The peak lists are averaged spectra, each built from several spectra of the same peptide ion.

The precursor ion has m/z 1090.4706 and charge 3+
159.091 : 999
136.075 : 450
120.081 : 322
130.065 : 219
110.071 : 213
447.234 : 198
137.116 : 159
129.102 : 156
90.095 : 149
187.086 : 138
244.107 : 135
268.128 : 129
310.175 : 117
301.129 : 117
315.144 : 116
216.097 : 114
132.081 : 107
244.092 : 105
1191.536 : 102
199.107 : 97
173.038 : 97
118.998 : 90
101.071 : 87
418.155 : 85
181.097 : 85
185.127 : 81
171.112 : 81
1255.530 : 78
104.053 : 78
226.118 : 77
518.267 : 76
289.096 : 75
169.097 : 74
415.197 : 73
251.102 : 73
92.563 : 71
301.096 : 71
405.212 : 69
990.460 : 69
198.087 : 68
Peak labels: y2+ +YK 310.175; y3+ +H 447.234; y4+ +A 518.267; y11+ 1255.530; b3+ +AGW 315.144; b4+ +C 418.155; y1-H2O+ 129.102; y9-CH4SO+ 990.460; y11-CH4SO+ 1191.536; a2+ 101.071; int(PT-CO) 171.112; int(PT-H2O) 181.097; int(NT-H2O) 198.087; int(PT) 199.107; int(NT) 216.097; int(NE) 244.092; int(GW) 244.107; int(HY) 301.129; immonium M 104.053; immonium H 110.071; immonium F 120.081; immonium Y 136.075; immonium W 159.091
Ranking:
  AGWCADYNEPTSFLNTMLSNSSM(ox)NTAHYK | 0.55
  AGWCADYNEPTSFLNTM(ox)LSNSSMNTAHYK | 0.05
Localization is not certain.

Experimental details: The material is from Escherichia coli. Ions fragmented via HCD.